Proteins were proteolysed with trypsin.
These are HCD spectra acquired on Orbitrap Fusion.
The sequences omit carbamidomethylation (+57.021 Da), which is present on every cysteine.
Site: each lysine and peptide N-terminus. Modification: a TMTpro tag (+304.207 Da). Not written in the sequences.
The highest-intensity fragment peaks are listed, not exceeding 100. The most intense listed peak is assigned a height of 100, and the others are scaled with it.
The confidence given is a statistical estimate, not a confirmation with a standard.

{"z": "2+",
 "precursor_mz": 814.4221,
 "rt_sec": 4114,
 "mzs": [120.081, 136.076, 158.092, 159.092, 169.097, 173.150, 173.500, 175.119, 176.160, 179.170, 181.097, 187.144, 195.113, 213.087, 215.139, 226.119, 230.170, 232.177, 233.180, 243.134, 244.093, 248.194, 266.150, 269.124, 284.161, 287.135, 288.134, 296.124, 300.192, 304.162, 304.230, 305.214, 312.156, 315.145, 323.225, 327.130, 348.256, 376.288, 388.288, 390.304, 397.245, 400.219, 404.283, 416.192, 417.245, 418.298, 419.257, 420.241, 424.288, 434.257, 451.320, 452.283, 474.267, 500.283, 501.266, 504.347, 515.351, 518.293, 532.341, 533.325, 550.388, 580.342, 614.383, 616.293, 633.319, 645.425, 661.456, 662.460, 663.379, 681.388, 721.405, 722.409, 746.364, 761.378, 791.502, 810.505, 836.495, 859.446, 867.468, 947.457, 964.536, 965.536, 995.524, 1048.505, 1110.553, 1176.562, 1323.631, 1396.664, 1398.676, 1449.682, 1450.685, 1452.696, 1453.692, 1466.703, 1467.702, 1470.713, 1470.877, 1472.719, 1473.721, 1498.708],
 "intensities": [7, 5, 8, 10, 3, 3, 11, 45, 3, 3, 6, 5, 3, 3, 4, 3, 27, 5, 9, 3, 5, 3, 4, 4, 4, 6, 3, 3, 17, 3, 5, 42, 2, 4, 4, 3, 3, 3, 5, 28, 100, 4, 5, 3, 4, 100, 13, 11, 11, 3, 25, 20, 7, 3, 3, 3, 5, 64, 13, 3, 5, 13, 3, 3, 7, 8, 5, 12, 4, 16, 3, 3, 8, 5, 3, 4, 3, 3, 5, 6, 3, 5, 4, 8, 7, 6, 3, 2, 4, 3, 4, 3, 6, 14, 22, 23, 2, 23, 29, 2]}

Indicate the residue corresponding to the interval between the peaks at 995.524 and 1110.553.
Taking the difference yields 115.029, in agreement with aspartate (D), residue mass 115.027.

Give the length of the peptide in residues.
It has 10 residues.

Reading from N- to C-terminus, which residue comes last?
R, arginine.

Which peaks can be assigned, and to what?
175.12 = y1 +R | 304.16 = y2 +E | 417.25 = y3 +L | 518.29 = y4 +T | 633.32 = y5 +D | 761.38 = y6 +Q | 947.46 = y7 +W | 1048.51 = y8 +T | 1176.56 = y9 +Q | 452.28 = b1 +F | 580.34 = b2 +Q | 681.39 = b3 +T | 867.47 = b4 +W | 995.52 = b5 +Q | 1110.55 = b6 +D | 158.09 = y1-NH3 | 287.14 = y2-NH3 | 400.22 = y3-NH3 | 500.28 = y4-H2O | 501.27 = y4-NH3 | 616.29 = y5-NH3 | 663.38 = b3-H2O | 424.29 = a1 | 416.19 = int. QTW | 120.08 = immonium F | 159.09 = immonium W | 305.21 = whole tag

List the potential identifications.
{"FQTWQDTLER": "99%"}

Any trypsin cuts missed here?
Count: 0.